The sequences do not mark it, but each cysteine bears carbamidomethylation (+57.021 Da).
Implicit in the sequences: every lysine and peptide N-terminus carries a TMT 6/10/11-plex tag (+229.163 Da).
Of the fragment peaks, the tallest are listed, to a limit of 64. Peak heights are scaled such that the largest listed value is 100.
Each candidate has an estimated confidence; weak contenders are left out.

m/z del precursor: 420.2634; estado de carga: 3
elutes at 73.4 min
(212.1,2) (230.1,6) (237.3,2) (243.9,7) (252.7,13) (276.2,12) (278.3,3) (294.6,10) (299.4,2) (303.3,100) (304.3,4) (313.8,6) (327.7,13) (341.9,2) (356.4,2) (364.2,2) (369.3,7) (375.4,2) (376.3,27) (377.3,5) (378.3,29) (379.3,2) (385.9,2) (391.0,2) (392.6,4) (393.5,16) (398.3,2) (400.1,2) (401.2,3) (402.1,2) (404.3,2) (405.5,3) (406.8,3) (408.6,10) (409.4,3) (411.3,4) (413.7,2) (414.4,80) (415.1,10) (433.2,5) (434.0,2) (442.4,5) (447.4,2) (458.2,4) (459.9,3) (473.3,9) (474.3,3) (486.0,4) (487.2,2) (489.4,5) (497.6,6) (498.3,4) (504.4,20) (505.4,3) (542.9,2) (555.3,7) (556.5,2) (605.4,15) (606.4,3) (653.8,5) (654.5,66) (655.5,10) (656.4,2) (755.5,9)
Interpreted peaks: 376.3 -> y1 +K; 504.4 -> y2 +Q; 252.7 -> y2^2; 605.4 -> y3 +T; 303.3 -> y3^2; 458.2 -> b2 +VE; 555.3 -> b3 +P; 654.5 -> b4 +V; 327.7 -> b4^2; 755.5 -> b5 +T; 378.3 -> b5^2; 414.4 -> prec-H2O^3; 377.3 -> y1 M+1; 505.4 -> y2 M+1; 556.5 -> b3 M+1; 606.4 -> y3 M+1; 655.5 -> b4 M+1
Best candidate: VEPVTQK
Assignment confidence: very high
Lower-ranked matches: none in contention
Elemental formula: C51[13C]8H101N11[15N]2O16; Precursor mass error: -1.2 ppm; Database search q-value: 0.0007; Source protein: Band 4.1-like protein 2 (EPB41L2, O43491)

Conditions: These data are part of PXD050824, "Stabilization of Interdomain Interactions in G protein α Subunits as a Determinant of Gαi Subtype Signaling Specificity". The sample was obtained from Homo sapiens. Proximity-labeling proteomics compared the interaction partners of the closely related G protein subunits Gαi1 and Gαi2 to explain why Gαi1 engages targets such as PDZ-RhoGEF more strongly. Labeled proteins were digested on bead, multiplexed with TMT 11-plex and fractionated, so each run mixes all conditions. On-bead tryptic digestion of proximity-labeled proteins, TMT 11-plex labeling, high-pH reversed-phase fractionation into eight fractions; nanoLC C18 50 cm, Orbitrap Fusion with multinotch SPS-MS3 quantitation. Digestion: trypsin. Fragmentation: CID; instrument: Orbitrap Fusion. The fragment scans are low resolution (about ±0.5 m/z).